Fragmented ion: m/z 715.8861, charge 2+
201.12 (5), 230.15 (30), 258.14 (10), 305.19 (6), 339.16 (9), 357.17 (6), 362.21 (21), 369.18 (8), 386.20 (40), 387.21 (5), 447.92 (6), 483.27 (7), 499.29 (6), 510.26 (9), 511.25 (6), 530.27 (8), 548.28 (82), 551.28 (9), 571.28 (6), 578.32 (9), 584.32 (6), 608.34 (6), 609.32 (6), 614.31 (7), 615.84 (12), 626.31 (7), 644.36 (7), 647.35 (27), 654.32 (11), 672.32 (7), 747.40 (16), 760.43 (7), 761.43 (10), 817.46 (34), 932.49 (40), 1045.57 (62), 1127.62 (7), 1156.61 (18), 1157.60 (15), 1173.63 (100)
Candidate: [+57.0215]-SIQLDGLVWGASK - 0.60
Neutral mass: 1429.758 Da
Explained peaks: 305.19 y3 +ASK, 362.21 y4 +G, 548.28 y5 +W, 647.35 y6 +V, 760.43 y7 +L, 817.46 y8 +G, 932.49 y9 +D, 1045.57 y10 +L, 1173.63 y11 +Q, 258.14 b2 +[+57.0215]-SI, 386.20 b3 +Q, 499.29 b4 +L, 614.31 b5 +D, 530.27 y5-H2O, 1156.61 y11-NH3, 578.32 y11-H2O(2+), 369.18 b3-NH3, 654.32 b6-NH3, 230.15 a2

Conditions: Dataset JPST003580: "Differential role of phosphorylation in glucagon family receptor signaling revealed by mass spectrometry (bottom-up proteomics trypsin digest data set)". Species: Homo sapiens. Sample conditions: strain: FreeStyle 293-F; material: cells; treatment: GIP (1-42); dose: 1 µM; time: 10 min. The enzyme used for digestion was trypsin.